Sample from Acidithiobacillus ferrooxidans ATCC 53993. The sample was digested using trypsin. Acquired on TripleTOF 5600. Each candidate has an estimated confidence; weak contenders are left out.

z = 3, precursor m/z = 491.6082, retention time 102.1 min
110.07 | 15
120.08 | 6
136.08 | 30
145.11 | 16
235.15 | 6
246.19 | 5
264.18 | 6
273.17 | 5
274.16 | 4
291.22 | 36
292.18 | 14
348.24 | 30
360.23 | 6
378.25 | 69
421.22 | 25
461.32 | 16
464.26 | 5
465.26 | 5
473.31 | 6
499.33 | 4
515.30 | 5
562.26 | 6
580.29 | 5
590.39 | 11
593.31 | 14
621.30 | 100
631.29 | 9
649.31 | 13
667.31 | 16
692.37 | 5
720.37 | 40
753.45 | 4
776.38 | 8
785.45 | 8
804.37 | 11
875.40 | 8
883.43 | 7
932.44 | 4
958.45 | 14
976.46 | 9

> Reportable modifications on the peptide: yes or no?
Yes (an iTRAQ 4-plex tag on the N-terminus and an iTRAQ 4-plex tag on K10).

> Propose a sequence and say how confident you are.
(itraq4)-FEAEVYVLSK(itraq4) (prob. 99%)

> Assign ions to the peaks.
291.22 y1+ +K(itraq4), 378.25 y2+ +S, 590.39 y4+ +VL, 753.45 y5+ +Y, 292.18 b1+ +(itraq4)-F, 421.22 b2+ +E, 621.30 b4+ +AE, 720.37 b5+ +V, 883.43 b6+ +Y, 360.23 y2-H2O+, 473.31 y3-H2O+, 264.18 a1+, 464.26 a3+, 593.31 a4+, 692.37 a5+, 120.08 Imm-F, 136.08 Imm-Y, 145.11 intact tag

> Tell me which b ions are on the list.
b1, b2, b4, b5 and b6.

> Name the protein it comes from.
Elongation factor Tu (tuf, A0A179BLI9), residues 307 to 316 (not unique: other genes encoding it, 1).

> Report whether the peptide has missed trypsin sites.
Zero.

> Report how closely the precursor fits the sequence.
Theory gives m/z 491.6128; the error is then -9.4 ppm.